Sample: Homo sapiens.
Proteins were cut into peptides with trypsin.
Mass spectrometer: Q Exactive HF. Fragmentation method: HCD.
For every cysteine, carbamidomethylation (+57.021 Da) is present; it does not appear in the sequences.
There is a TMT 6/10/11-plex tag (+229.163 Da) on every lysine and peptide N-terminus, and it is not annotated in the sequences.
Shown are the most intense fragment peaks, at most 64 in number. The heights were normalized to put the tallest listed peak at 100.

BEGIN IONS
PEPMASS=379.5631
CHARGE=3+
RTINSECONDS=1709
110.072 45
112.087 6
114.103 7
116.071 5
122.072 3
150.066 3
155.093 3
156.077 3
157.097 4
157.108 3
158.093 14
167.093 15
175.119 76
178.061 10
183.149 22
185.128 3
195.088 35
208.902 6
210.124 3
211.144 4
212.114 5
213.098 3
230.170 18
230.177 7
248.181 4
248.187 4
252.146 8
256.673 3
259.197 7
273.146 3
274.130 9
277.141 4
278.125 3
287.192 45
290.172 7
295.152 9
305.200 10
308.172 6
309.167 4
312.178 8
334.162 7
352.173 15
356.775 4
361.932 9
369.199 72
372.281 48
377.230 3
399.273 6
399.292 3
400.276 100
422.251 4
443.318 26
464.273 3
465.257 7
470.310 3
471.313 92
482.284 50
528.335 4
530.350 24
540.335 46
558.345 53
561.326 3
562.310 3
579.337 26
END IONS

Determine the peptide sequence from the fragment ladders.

Precursor m/z 379.5631, charge 3+, neutral mass 1135.667 Da.

y series, read from the C-terminus, beginning at water plus a proton (19.018):
y1 175.119: +156.101 = R
y2 312.178: +137.059 = H
y3 369.199: +57.021 = G
y4 482.284: +113.085 = L/I
y5 579.337: +97.053 = P
Taking the last y ion from MH+ leaves 557.34 = a gap that this step does not resolve

In the b series, reading runs from the N-terminus and begins at a proton (1.007):
b1 287.192: +286.185 = G with the terminal +229.16
b2 400.276: +113.084 = L/I
b3 471.313: +71.037 = A
b4 558.345: +87.032 = S

Match: GLASPLGHR, calculated mass 1135.666 Da. Telling L from I takes more than these masses.

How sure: 0.99
Fragment annotation: y1 175.119; y2 312.178; y3 369.199; y4 482.284; y5 579.337; y5^2 290.172; b1 287.192; b2 400.276; b3 471.313; b4 558.345; y1-H2O 157.108; y1-NH3 158.093; y2-NH3 295.152; y3-NH3 352.173; y4-H2O 464.273; y4-NH3 465.257; y5-NH3 562.310; b4-H2O 540.335; a1 259.197; a2 372.281; a3 443.318; a4 530.350; int(GH-CO) 167.093; int(PL-CO) 183.149; int(LA) 185.128; int(GH) 195.088; int(PL) 211.144; int(LGH) 308.172; H immonium 110.072; R-NH3 immonium 112.087; cleaved tag 230.170